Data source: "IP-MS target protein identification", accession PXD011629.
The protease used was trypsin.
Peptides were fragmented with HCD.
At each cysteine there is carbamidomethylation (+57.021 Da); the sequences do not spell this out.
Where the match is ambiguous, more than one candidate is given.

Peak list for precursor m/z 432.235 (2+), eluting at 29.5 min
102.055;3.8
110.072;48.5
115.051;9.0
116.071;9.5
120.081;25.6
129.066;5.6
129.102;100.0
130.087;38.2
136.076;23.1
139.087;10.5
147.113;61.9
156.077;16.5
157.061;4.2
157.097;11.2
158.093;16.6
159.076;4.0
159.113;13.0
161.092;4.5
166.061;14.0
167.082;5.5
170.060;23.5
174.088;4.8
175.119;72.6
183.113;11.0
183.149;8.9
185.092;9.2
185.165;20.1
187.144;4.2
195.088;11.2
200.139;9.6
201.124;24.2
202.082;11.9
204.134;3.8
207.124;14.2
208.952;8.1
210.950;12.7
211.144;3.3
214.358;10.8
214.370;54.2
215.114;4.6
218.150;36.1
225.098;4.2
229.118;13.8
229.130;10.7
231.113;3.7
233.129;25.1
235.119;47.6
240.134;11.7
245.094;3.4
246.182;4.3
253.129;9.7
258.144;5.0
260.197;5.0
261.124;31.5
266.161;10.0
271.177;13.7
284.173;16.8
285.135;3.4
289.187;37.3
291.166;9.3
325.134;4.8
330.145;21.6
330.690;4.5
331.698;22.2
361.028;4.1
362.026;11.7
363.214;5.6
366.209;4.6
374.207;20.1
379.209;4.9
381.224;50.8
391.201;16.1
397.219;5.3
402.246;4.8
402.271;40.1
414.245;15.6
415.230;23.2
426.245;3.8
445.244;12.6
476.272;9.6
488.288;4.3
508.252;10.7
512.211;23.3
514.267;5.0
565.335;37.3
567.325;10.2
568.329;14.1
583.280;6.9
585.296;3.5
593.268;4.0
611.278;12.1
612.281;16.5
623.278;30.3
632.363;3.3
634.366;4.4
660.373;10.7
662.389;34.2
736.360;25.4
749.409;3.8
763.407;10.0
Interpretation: GGSPYIAAK, 0.98
Peaks accounted for:
y1-H2O+	129.102
y1+	147.113
y4+	402.271
y1-NH3+	130.087
y5+	565.335
y3+	289.187
y2+	218.150
y6+	662.389
y2-NH3+	201.124
immonium Y	136.076
y6++	331.698
int. PYI	374.207
y3-H2O+	271.177
int. PYIA	445.244
b3+	202.082
y2-H2O+	200.139
b2+	115.051
a3+	174.088
y7-H2O++	366.209
Probable second peptide in the scan: TSHGEVISVPHK (3+), giving y2+ 284.173, y3+ 381.224, b5+ 512.211, y5+ 567.325, b6+ 611.278